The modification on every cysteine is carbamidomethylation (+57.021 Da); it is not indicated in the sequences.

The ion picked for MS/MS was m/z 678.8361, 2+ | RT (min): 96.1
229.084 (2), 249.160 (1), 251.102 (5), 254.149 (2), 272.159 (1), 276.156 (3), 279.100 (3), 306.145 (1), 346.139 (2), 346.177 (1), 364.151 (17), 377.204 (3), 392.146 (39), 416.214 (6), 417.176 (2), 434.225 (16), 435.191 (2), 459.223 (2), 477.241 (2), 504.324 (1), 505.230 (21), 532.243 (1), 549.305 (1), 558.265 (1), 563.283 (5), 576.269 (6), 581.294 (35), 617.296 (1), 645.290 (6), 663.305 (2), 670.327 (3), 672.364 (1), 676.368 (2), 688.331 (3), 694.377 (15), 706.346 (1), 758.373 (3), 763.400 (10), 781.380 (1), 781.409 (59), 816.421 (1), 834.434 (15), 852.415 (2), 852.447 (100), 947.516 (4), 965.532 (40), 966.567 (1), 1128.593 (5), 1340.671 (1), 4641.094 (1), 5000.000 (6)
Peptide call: [+42.0106]-ADYLASIFGTEK
Assignment confidence: 99%
Mods: acetylation on the N-terminus; Chemical formula: C62H93N13O21; Calculated mass: 1355.6609 Da; Precursor mass error: -2.4 ppm; Intensity explained: 93%; Bond coverage: 9 of 11; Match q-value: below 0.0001; Order not fixed by the main ion series: A1-D2, E11-K12
Assigned peaks:
229.084 2 b(2)
249.160 1 ?
251.102 5 internal DY-CO
254.149 2 internal LAS-H2O
272.159 1 internal LAS
276.156 3 y(2)
279.100 3 internal DY
306.145 1 internal FGT
346.139 2 ?
346.177 1 ?
364.151 17 a(3)
377.204 3 y(3)
392.146 39 b(3)
416.214 6 y(4)-H2O
417.176 2 ?
434.225 16 y(4)
435.191 2 internal FGTE
459.223 2 ?
477.241 2 ?
504.324 1 ?
505.230 21 b(4)
532.243 1 ?
549.305 1 ?
558.265 1 ?
563.283 5 y(5)-H2O
576.269 6 b(5)
581.294 35 y(5)
617.296 1 ?
645.290 6 b(6)-H2O
663.305 2 b(6)
670.327 3 precursor-NH3++
672.364 1 ?
676.368 2 y(6)-H2O
688.331 3 ?
694.377 15 y(6)
706.346 1 ?
758.373 3 b(7)-H2O
763.400 10 y(7)-H2O
781.380 1 ?
781.409 59 y(7)
816.421 1 ?
834.434 15 y(8)-H2O
852.415 2 ?
852.447 100 y(8)
947.516 4 y(9)-H2O
965.532 40 y(9)
966.567 1 ?
1128.593 5 y(10)
1340.671 1 ?
4641.094 1 ?
5000.000 6 ?

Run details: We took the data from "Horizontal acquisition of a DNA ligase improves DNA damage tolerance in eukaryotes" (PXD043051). Sampled organism(s): Adineta vaga. Recorded for this sample: material: whole animal soluble protein extract. The protease used was trypsin. Spectra from timsTOF Pro.